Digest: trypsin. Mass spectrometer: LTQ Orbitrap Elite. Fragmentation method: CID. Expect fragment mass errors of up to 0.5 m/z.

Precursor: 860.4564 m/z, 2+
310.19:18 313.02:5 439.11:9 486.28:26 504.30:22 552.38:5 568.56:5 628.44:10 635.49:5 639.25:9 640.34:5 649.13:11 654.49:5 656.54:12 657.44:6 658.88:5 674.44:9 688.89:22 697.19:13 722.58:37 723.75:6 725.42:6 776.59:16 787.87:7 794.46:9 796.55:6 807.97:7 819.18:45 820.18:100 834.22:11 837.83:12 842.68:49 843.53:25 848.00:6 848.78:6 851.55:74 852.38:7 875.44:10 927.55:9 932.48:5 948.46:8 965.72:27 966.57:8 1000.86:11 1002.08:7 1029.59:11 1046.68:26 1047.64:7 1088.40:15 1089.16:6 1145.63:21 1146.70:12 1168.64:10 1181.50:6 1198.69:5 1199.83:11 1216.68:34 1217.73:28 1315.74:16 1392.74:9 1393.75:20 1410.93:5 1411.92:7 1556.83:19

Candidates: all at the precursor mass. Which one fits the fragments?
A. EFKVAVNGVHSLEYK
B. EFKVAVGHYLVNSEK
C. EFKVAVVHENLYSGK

It's A: EFKVAVNGVHSLEYK.

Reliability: 0.99
Peaks accounted for: 310.19 y2, 439.11 y3, 552.38 y4, 639.25 y5, 776.59 y6, 875.44 y7, 932.48 y8, 1046.68 y9, 1145.63 y10, 1216.68 y11, 1315.74 y12, 722.58 y13^2, 504.30 b4, 674.44 b6, 1168.64 b11, 1410.93 b13, 1029.59 y9-17, 1198.69 y11-18, 486.28 b4-18, 656.54 b6-18, 927.55 b9-17, 1392.74 b13-18, 1393.75 b13-17, 1556.83 b14-17, 851.55 precursor-18^2, 1047.64 y9 M+1, 1146.70 y10 M+1, 1217.73 y11 M+1